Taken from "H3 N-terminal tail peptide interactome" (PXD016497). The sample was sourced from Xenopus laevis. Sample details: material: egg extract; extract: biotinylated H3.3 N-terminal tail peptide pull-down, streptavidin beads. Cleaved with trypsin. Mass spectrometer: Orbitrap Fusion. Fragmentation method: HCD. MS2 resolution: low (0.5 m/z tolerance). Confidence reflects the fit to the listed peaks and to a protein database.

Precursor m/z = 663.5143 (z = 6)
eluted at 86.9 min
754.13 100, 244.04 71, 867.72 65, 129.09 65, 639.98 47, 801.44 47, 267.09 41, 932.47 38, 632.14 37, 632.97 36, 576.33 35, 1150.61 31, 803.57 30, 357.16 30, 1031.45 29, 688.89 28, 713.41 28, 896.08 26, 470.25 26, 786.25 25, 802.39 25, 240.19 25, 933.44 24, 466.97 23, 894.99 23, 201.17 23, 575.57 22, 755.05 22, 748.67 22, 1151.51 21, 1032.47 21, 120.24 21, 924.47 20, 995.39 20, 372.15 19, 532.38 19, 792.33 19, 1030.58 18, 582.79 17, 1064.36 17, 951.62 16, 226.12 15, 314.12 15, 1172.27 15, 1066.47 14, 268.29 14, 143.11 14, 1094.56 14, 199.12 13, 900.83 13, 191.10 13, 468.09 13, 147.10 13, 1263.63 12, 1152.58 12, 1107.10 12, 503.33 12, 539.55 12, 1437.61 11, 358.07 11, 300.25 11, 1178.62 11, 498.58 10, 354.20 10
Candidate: KEVIQDVTLHDLDVANARPQGGQDILSMMGQLMKPK
Confidence: firm, 99%
Modifications: none; Formula: C170H287N49O54S3; Bond coverage: 18 of 35
Ions assigned:
147.10 y1
244.04 y2
372.15 y3
503.33 y4
801.44 y7
932.47 y8
466.97 y8^2
532.38 y9^2
1263.63 y11
688.89 y12^2
357.16 b3
470.25 b4
713.41 b6
582.79 b10^2
639.98 b11^2
754.13 b13^2
803.57 b14^2
896.08 b16^2
748.67 b20^3
129.09 y1-18
226.12 y2-18
354.20 y3-18
240.19 b2-18
867.72 b24^3 or y16^2
802.39 y7 M+1
933.44 y8 M+1